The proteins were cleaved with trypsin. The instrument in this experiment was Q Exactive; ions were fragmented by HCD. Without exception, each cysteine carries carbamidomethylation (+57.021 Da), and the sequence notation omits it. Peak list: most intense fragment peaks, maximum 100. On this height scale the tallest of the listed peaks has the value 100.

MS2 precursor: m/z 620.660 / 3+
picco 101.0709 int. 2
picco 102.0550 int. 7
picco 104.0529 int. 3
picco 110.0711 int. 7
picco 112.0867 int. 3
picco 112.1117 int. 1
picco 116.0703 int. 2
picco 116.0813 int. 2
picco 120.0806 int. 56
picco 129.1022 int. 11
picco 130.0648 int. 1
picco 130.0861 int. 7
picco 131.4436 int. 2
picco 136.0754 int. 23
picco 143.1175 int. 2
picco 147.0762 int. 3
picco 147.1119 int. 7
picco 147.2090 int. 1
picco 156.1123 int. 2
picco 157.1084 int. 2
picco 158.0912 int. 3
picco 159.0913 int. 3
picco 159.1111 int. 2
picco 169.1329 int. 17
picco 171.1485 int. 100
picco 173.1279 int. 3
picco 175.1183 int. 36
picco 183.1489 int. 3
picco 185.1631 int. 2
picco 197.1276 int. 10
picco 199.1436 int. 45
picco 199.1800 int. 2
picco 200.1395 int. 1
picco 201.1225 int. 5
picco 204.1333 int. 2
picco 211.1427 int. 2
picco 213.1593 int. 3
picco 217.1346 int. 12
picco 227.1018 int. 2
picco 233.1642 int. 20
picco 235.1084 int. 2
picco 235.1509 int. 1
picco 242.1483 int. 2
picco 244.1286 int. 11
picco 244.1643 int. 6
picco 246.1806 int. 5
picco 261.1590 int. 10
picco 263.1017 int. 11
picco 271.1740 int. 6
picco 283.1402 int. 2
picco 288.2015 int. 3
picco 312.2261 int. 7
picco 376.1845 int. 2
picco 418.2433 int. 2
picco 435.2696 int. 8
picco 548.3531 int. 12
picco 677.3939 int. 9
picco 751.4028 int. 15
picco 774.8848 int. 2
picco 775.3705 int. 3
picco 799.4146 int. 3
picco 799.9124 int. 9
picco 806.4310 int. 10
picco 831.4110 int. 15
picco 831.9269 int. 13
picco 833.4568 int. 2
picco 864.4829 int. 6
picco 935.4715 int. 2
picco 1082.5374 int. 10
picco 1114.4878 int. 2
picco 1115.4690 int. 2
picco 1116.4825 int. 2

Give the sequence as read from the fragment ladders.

For the precursor at m/z 620.660 in charge state 3+, the neutral mass is 1858.958 Da.

Starting from water plus a proton (19.018), the y series reads from the C-terminus:
y1 175.1183: +156.1005 = R
y2 288.2015: +113.0832 = L/I
y3 435.2696: +147.0681 = F
y4 548.3531: +113.0835 = L/I
y5 677.3939: +129.0408 = E
y6 806.4310: +129.0371 = E
y7 935.4715: +129.0405 = E
y8 1082.5374: +147.0659 = F
Spacing between the final y ion and MH+: 777.43 = residues left unassigned

b-ion ladder, read starting at the N-terminus, from a single proton (1.007):
b2 199.1436: +198.1363 = a mass that would fit V + V
b3 312.2261: +113.0825 = L/I

Joining the ladders at b 312.2261 and y 1082.5374: 466.21 = residues left unassigned

Together the steps give (198.1363 Da)L(466.21 Da)FEEELFLR, with each open stretch written as its mass. Read L as L or I.

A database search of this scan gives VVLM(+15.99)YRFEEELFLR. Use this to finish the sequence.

198.1363 Da is VV, whose residues add up to 198.137.
466.21 Da is M(+15.99)YR, whose residues add up to 466.200.
Peptide mass: 1858.965 Da (calculated).

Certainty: 0.99
Fragment annotation: 102.0550 (immonium E), 104.0529 (immonium M), 112.0867 (immonium R-NH3), 120.0806 (immonium F), 136.0754 (immonium Y), 157.1084 (y1-H2O), 158.0912 (y1-NH3), 171.1485 (a2), 175.1183 (y1), 185.1631 (int VL-CO), 199.1436 (b2), 213.1593 (int VL), 233.1642 (int LF-CO), 261.1590 (int LF), 271.1740 (y2-NH3), 288.2015 (y2), 312.2261 (b3), 418.2433 (y3-NH3), 435.2696 (y3), 548.3531 (y4), 677.3939 (y5), 774.8848 (y11^2+), 799.4146 (y12-CH4SO^2+), 806.4310 (y6), 831.4110 (y12^2+), 935.4715 (y7), 1082.5374 (y8)